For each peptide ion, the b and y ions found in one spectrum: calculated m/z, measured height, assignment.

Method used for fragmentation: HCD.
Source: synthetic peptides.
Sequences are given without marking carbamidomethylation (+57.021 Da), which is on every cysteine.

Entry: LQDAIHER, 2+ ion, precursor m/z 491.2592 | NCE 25
[
#1 175.119 [7.00] <y1>
#2 242.150 [33.01] <b2>
#3 304.162 [6.00] <y2>
#4 357.177 [10.00] <b3>
#5 370.688 [6.00] <y6++>
#6 428.214 [8.00] <b4>
#7 434.717 [22.00] <y7++>
#8 441.220 [25.00] <y3>
#9 541.298 [3.00] <b5>
#10 554.305 [14.00] <y4>
#11 625.342 [18.01] <y5>
#12 678.357 [3.00] <b6>
#13 740.369 [100.00] <y6>
#14 807.400 [5.00] <b7>
#15 868.427 [8.00] <y7>
]

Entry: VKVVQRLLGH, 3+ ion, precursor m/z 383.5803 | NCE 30
[
#1 156.077 [68.02] <y1>
#2 213.098 [37.99] <y2>
#3 228.171 [14.00] <b2>
#4 326.182 [9.00] <y3>
#5 327.239 [3.00] <b3>
#6 362.217 [8.00] <y6++>
#7 411.751 [58.98] <y7++>
#8 439.266 [7.00] <y4>
#9 461.285 [100.00] <y8++>
#10 525.333 [43.99] <y9++>
#11 595.367 [10.00] <y5>
#12 710.467 [4.00] <b6>
#13 723.426 [38.99] <y6>
#14 822.494 [37.99] <y7>
#15 921.563 [10.00] <y8>
]

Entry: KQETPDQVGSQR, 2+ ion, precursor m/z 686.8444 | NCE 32
[
#1 175.119 [4.84] <y1>
#2 257.161 [12.90] <b2>
#3 303.178 [1.61] <y2>
#4 386.203 [11.29] <b3>
#5 390.210 [3.23] <y3>
#6 443.723 [8.06] <y8++>
#7 447.231 [19.36] <y4>
#8 487.251 [16.13] <b4>
#9 494.246 [3.23] <y9++>
#10 546.299 [8.06] <y5>
#11 622.797 [3.23] <y11++>
#12 674.358 [30.64] <y6>
#13 699.331 [9.68] <b6>
#14 789.385 [6.45] <y7>
#15 827.389 [3.23] <b7>
#16 886.438 [100.00] <y8>
#17 926.458 [3.23] <b8>
#18 987.485 [37.08] <y9>
#19 1116.528 [61.28] <y10>
#20 1244.587 [27.42] <y11>
]

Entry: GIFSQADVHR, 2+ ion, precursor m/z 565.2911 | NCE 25
[
#1 171.113 [14.00] <b2>
#2 175.119 [15.00] <y1>
#3 312.178 [7.00] <y2>
#4 318.181 [13.00] <b3>
#5 363.188 [3.00] <y6++>
#6 405.213 [7.00] <b4>
#7 406.704 [21.00] <y7++>
#8 411.246 [10.00] <y3>
#9 478.235 [2.00] <b9++>
#10 480.238 [100.00] <y8++>
#11 526.273 [14.00] <y4>
#12 533.272 [4.00] <b5>
#13 536.780 [4.00] <y9++>
#14 597.310 [40.99] <y5>
#15 604.309 [3.00] <b6>
#16 719.336 [2.00] <b7>
#17 725.369 [29.00] <y6>
#18 812.401 [47.00] <y7>
#19 955.463 [6.00] <b9>
#20 959.469 [32.01] <y8>
]

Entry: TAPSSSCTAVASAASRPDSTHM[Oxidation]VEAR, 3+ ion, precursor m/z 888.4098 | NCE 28
[
#1 173.092 [20.00] <b2>
#2 175.119 [6.67] <y1>
#3 246.156 [20.00] <y2>
#4 736.849 [20.00] <y13++>
#5 772.368 [20.00] <y14++>
#6 815.884 [46.66] <y15++>
#7 851.402 [93.33] <y16++>
#8 900.937 [73.31] <y17++>
#9 936.455 [53.34] <y18++>
#10 946.441 [20.00] <y8>
#11 986.979 [73.31] <y19++>
#12 1066.994 [79.98] <y20++>
#13 1110.510 [86.66] <y21++>
#14 1154.026 [93.33] <y22++>
#15 1197.542 [100.00] <y23++>
#16 1246.069 [100.00] <y24++>
]

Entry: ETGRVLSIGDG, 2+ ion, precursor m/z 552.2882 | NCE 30
[
#1 191.066 [72.51] <y2>
#2 231.098 [12.50] <b2>
#3 248.088 [64.99] <y3>
#4 361.172 [32.50] <y4>
#5 448.204 [30.00] <y5>
#6 543.289 [32.50] <b5>
#7 656.373 [64.99] <b6>
#8 660.356 [12.50] <y7>
#9 743.405 [70.02] <b7>
#10 856.489 [100.00] <b8>
#11 873.479 [30.00] <y9>
#12 913.510 [47.51] <b9>
]

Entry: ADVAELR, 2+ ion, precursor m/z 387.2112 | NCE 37
[
#1 175.119 [54.00] <y1>
#2 187.071 [23.00] <b2>
#3 286.140 [8.00] <b3>
#4 288.203 [100.00] <y2>
#5 417.246 [28.00] <y3>
#6 488.283 [96.00] <y4>
#7 587.351 [47.00] <y5>
#8 702.378 [17.00] <y6>
]

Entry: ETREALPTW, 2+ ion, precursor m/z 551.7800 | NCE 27
[
#1 205.097 [37.01] <y1>
#2 306.145 [7.00] <y2>
#3 350.685 [1.00] <b6++>
#4 399.211 [8.00] <b7++>
#5 403.198 [36.01] <y3>
#6 449.735 [5.00] <b8++>
#7 516.282 [2.00] <y4>
#8 587.278 [6.00] <b5>
#9 700.362 [100.00] <b6>
#10 797.415 [1.00] <b7>
#11 898.463 [50.98] <b8>
]

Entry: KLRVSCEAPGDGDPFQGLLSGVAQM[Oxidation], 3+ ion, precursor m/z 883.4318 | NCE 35
[
#1 166.053 [100.00] <y1>
#2 294.112 [26.00] <y2>
#3 365.149 [23.00] <y3>
#4 398.287 [2.00] <b3>
#5 437.234 [4.00] <b7++>
#6 472.753 [8.00] <b8++>
#7 497.356 [1.00] <b4>
#8 607.303 [3.00] <b11++>
#9 608.271 [2.00] <y6>
#10 693.328 [10.00] <b13++>
#11 721.355 [2.00] <y7>
#12 741.854 [3.00] <b14++>
#13 815.388 [4.00] <b15++>
#14 873.461 [8.00] <b7>
#15 879.417 [3.00] <b16++>
#16 907.928 [12.00] <b17++>
#17 944.498 [15.00] <b8>
#18 964.470 [9.00] <b18++>
#19 1021.012 [3.00] <b19++>
#20 1064.528 [1.00] <b20++>
#21 1093.039 [3.00] <b21++>
#22 1098.572 [2.00] <b10>
#23 1142.573 [3.00] <b22++>
#24 1178.092 [1.00] <b23++>
#25 1213.599 [4.00] <b11>
#26 1385.648 [2.00] <b13>
]

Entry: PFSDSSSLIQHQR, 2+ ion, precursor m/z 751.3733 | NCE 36
[
#1 175.119 [22.00] <y1>
#2 245.128 [50.00] <b2>
#3 303.178 [18.99] <y2>
#4 332.160 [21.00] <b3>
#5 440.236 [34.01] <y3>
#6 447.187 [22.00] <b4>
#7 528.283 [3.00] <y9++>
#8 568.295 [46.00] <y4>
#9 585.797 [5.00] <y10++>
#10 681.379 [36.01] <y5>
#11 702.847 [6.00] <y12++>
#12 794.463 [18.99] <y6>
#13 881.495 [41.99] <y7>
#14 968.527 [43.99] <y8>
#15 1055.559 [62.99] <y9>
#16 1170.586 [38.99] <y10>
#17 1257.618 [100.00] <y11>
#18 1404.687 [23.00] <y12>
]

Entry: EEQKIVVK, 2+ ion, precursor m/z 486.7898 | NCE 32
[
#1 147.113 [100.00] <y1>
#2 246.181 [56.01] <y2>
#3 259.092 [12.00] <b2>
#4 345.250 [33.01] <y3>
#5 357.747 [5.00] <y6++>
#6 387.151 [8.00] <b3>
#7 422.269 [6.00] <y7++>
#8 458.334 [29.00] <y4>
#9 515.246 [7.00] <b4>
#10 586.429 [30.00] <y5>
#11 628.330 [18.01] <b5>
#12 714.487 [37.01] <y6>
#13 727.398 [24.00] <b6>
#14 826.467 [8.00] <b7>
#15 843.530 [4.00] <y7>
]

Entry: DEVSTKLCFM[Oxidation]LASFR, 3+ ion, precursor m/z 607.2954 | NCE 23
[
#1 245.077 [54.00] <b2>
#2 344.145 [12.00] <b3>
#3 370.692 [2.00] <y6++>
#4 409.219 [5.00] <y3>
#5 431.177 [2.00] <b4>
#6 444.226 [3.00] <y7++>
#7 480.257 [9.00] <y4>
#8 524.241 [1.00] <y8++>
#9 580.783 [2.00] <y9++>
#10 593.341 [8.00] <y5>
#11 614.273 [3.00] <b10++>
#12 644.831 [6.00] <y10++>
#13 695.354 [16.00] <y11++>
#14 738.871 [100.00] <y12++>
#15 740.376 [4.00] <y6>
#16 788.405 [71.00] <y13++>
#17 887.444 [2.00] <y7>
#18 933.435 [2.00] <b8>
#19 1047.475 [2.00] <y8>
#20 1160.559 [2.00] <y9>
]

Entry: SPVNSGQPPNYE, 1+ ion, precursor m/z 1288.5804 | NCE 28
[
#1 398.203 [1.00] <b4>
#2 522.219 [3.00] <y4>
#3 619.272 [100.00] <y5>
#4 670.315 [7.00] <b7>
#5 767.368 [2.00] <b8>
#6 1141.527 [1.00] <b11>
]